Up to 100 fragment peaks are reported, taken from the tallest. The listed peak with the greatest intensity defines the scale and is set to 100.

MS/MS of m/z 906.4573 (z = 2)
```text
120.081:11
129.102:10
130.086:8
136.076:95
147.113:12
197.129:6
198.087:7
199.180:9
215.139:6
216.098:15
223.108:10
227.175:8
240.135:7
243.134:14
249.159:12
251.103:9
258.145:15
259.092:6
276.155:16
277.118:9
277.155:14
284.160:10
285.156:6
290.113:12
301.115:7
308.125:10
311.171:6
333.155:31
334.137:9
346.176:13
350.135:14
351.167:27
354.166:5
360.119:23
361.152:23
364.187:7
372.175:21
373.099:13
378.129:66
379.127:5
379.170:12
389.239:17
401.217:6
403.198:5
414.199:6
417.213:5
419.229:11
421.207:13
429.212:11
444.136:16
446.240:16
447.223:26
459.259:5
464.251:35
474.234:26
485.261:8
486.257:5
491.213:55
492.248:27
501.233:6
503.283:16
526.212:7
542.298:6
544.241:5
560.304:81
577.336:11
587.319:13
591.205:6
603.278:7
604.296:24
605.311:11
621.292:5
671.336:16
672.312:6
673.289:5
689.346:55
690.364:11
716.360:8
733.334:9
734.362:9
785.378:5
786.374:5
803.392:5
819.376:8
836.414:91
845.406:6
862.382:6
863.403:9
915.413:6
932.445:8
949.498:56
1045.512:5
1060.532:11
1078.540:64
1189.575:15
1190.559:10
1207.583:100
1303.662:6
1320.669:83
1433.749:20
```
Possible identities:
#1 AGSYLLEELFEGNLEK	firm
Precursor mass error: +0.6 ppm
Cleavages seen: 13 of 15
Species: Homo sapiens
Observed mass: 1810.900 Da
Stretches of unproven order: A1-S3
What each peak is: imm. F 120.081, y1-H2O 129.102, y1-NH3 130.086, imm. Y 136.076, y1 147.113, b3-H2O 198.087, int. LL-CO 199.180, int. LE-CO 215.139, b3 216.098, int. SY-CO 223.108, int. LL 227.175, int. LE 243.134, int. YL-CO 249.159, int. SY 251.103, y2-H2O 258.145, int. EE 259.092, y2 276.155, int. FE 277.118, int. YL 277.155, int. GNL 285.156, int. GSY-H2O 290.113, int. EGN 301.115, int. GSY 308.125, int. FEG 334.137, int. SYL-H2O 346.176, int. LEE-H2O 354.166, b4-H2O 361.152, int. SYL 364.187, int. LEE 372.175, y3 389.239, int. EGNL 414.199, int. GSYL 421.207, int. LFEG 447.223, a5 464.251, b5-H2O 474.234, int. LLEE 485.261, y4-NH3 486.257, b5 492.248, y4 503.283, y5-H2O 542.298, y5 560.304, b6-H2O 587.319, y10++ 604.296, y6-H2O 671.336, y6 689.346, b7-H2O 716.360, y7 836.414, b8-H2O 845.406, y8 949.498, y9-H2O 1060.532, y9 1078.540, y10-H2O 1189.575, y10-NH3 1190.559, y10 1207.583, y11 1320.669, y12 1433.749

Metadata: Source species: Homo sapiens. The peptides result from digestion with trypsin. Fragmentation was done with HCD.